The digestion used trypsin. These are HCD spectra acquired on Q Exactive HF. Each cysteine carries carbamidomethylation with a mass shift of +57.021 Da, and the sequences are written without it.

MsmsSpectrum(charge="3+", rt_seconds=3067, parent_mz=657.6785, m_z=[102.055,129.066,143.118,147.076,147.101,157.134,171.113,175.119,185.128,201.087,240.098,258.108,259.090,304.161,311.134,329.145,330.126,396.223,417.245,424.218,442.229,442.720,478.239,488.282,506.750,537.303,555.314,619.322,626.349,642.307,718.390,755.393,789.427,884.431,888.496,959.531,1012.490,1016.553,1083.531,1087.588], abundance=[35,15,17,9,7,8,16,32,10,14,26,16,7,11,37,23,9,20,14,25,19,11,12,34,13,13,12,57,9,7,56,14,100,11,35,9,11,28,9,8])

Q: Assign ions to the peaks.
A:
ion	m/z
a1	102.055
internal AG	129.066
internal AV-CO	143.118
internal AI-CO	157.134
internal AV	171.113
y1	175.119
internal AI	185.128
internal AE	201.087
b2-H2O	240.098
b2	258.108
internal EE	259.090
y2	304.161
b3-H2O	311.134
b3	329.145
y3	417.245
b4-H2O	424.218
b4	442.229
y4	488.282
b5-H2O	537.303
b5	555.314
y5	619.322
b6	626.349
y6	718.390
b7	755.393
y7	789.427
b8	884.431
y8	888.496
y9	959.531
b10	1012.490
y10	1016.553
b11	1083.531
y11	1087.588

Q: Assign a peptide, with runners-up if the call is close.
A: EQAIIAEEAGAVAVMALER
Estimated confidence: 0.99

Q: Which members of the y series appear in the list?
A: y1, y2, y3, y4, y5, y6, y7, y8, y9, y10 and y11.